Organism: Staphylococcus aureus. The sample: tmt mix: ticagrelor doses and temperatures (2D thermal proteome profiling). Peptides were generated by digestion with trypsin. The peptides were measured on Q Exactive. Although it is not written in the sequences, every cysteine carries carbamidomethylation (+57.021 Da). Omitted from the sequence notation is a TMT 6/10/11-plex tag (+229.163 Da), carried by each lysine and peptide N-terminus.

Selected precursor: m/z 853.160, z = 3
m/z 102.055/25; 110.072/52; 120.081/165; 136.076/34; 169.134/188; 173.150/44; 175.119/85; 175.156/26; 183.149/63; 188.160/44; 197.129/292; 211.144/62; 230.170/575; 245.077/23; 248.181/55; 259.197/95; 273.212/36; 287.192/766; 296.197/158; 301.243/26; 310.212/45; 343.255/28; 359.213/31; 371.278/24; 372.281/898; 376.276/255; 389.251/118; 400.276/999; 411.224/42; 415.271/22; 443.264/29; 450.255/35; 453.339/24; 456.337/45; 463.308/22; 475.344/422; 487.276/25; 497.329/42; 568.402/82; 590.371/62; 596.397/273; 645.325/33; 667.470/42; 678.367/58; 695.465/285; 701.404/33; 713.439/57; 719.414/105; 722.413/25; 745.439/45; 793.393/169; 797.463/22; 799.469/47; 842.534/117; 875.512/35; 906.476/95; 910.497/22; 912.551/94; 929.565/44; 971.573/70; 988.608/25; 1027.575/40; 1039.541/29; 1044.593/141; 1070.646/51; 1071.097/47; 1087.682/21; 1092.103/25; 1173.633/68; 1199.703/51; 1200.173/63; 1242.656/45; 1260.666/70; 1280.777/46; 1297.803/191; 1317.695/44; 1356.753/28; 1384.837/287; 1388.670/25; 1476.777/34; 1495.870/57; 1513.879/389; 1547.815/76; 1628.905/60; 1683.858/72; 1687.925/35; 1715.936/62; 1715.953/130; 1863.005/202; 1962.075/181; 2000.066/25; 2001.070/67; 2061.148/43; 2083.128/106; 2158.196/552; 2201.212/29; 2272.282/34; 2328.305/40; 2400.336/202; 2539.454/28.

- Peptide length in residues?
  Residue count: 19.

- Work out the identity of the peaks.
  y1+ at 376.276, y2+ at 475.344, y3+ at 590.371, y4+ at 719.414, y5+ at 875.512, y9+ at 1297.803, y10+ at 1384.837, y11+ at 1513.879, y12+ at 1628.905, y13+ at 1715.936, y14+ at 1863.005, y15+ at 1962.075, y16+ at 2061.148, y17+ at 2158.196, b1+ at 287.192, b2+ at 400.276, b3+ at 497.329, b4+ at 596.397, b5+ at 695.465, b6+ at 842.534, b7+ at 929.565, b8+ at 1044.593, b9+ at 1173.633, b10+ at 1260.666, b17+ at 2083.128, y4-H2O+ at 701.404, y6-NH3+ at 971.573, y7-NH3+ at 1070.646, y9-NH3+ at 1280.777, y11-H2O+ at 1495.870, y17-NH3++ at 1071.097, b10-H2O+ at 1242.656, a1+ at 259.197, a2+ at 372.281, a4+ at 568.402, a5+ at 667.470, PV-CO internal at 169.134, IP-CO internal at 183.149, PV internal at 197.129, IP internal at 211.144, DE internal at 245.077, PVV internal at 296.197, IPV internal at 310.212, PVVF internal at 443.264, PVVFSD internal at 645.325, imm(E) at 102.055, imm(F) at 120.081, tag ion at 230.170

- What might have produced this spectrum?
  GIPVVFSDESPIVIREDVK
Assignment confidence: very strong